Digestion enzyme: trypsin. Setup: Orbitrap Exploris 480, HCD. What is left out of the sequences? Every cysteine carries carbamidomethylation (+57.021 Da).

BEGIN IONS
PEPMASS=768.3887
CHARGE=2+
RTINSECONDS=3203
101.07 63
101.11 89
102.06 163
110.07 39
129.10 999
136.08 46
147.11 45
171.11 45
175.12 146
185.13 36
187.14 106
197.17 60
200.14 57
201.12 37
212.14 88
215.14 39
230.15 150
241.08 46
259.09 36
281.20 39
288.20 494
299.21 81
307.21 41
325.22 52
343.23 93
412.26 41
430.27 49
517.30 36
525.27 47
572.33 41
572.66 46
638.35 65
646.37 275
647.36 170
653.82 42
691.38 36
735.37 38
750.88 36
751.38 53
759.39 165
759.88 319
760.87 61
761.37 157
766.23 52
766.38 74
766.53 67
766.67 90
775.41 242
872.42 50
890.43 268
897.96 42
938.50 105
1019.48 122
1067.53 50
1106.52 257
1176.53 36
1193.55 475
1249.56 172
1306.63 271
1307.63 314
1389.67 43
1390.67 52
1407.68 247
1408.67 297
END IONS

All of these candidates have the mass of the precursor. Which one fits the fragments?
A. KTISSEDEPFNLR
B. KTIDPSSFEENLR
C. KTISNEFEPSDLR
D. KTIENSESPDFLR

A. How many b and y ions does each candidate match? 15 for A, 8 for B, 10 for C and 9 for D.

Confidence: 0.99
Assignments: 101.11 is a1+ | 102.06 is immonium E | 175.12 is y1+ | 187.14 is internal TI-CO | 201.12 is internal IS | 212.14 is b2-H2O+ | 215.14 is internal TI | 230.15 is b2+ | 288.20 is y2+ | 325.22 is b3-H2O+ | 343.23 is b3+ | 412.26 is b4-H2O+ | 430.27 is b4+ | 517.30 is b5+ | 646.37 is y5+ | 653.82 is y11++ | 759.39 is p-H2O++ | 759.88 is p-NH3++ | 761.37 is b7+ | 775.41 is y6+ | 1019.48 is y8+ | 1106.52 is y9+ | 1193.55 is y10+ | 1306.63 is y11+ | 1307.63 is y11+ M+1 | 1389.67 is y12-H2O+ | 1390.67 is y12-H2O+ M+1 | 1407.68 is y12+